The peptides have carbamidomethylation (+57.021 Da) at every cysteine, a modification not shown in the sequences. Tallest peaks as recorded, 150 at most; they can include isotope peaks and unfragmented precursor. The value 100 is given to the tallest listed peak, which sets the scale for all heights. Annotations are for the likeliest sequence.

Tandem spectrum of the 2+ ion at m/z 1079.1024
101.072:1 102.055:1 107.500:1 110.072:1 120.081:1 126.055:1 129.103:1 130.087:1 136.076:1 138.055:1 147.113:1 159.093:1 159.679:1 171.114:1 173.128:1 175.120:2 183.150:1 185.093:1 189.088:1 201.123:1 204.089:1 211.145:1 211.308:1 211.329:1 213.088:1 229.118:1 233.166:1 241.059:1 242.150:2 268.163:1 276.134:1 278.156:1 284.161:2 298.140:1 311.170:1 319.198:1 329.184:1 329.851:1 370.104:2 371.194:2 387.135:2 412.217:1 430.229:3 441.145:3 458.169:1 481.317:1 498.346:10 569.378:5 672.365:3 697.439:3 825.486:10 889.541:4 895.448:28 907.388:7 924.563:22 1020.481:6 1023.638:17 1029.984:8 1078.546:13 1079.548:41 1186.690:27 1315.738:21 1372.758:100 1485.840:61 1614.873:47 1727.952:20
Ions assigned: 175.12 [y1 +R], 498.35 [y4 +PLL], 569.38 [y5 +A], 697.44 [y6 +Q], 825.49 [y7 +Q], 924.56 [y8 +V], 1023.64 [y9 +V], 1186.69 [y10 +Y], 1315.74 [y11 +E], 1372.76 [y12 +G], 1485.84 [y13 +L], 1614.87 [y14 +E], 1727.95 [y15 +L], 189.09 [b2 +TS], 430.23 [b4 +IQ], 672.37 [b6 +LE], 481.32 [y4-NH3], 284.16 [b3-H2O], 412.22 [b4-H2O], 171.11 [int LG], 173.13 [int SI-CO], 183.15 [int PL-CO], 201.12 [int SI], 211.15 [int PL], 242.15 [int IQ], 311.17 [int SIQ-H2O], 329.18 [int SIQ], 371.19 [int QLE], 101.07 [imm(Q)], 102.06 [imm(E)], 136.08 [imm(Y)]
Best hit: TSIQLELGEYVVQQAPLLR, very high
Modifications: none
Matched intensity: 74%
Cleavages seen: 14 of 18
From protein: fructose-bisphosphatase (BN1205_043910, B6KIC4)
Protein positions: 32-50
Species: Toxoplasma gondii
Measured neutral mass: 2156.190 Da
Order not fixed by the main ion series: T1-S2, I3-Q4, P16-L18

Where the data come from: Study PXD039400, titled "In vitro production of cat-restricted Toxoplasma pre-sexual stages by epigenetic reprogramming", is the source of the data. Species in the dataset: Homo sapiens and Toxoplasma gondii RH. Experimental condition: strain: RH AP2XII-1 mAID / AP2XI-2 mAID; material: infected human foreskin fibroblast cells; genotype: AP2XII-1 and AP2XI-2 conditional double knockdown (auxin-inducible degron); treatment: indole-3-acetic acid (AP2 depletion); time: 48 h; medium: DMEM with 10% fetal bovine serum. Proteins were subjected to digestion with trypsin. Instrument: Q Exactive HF.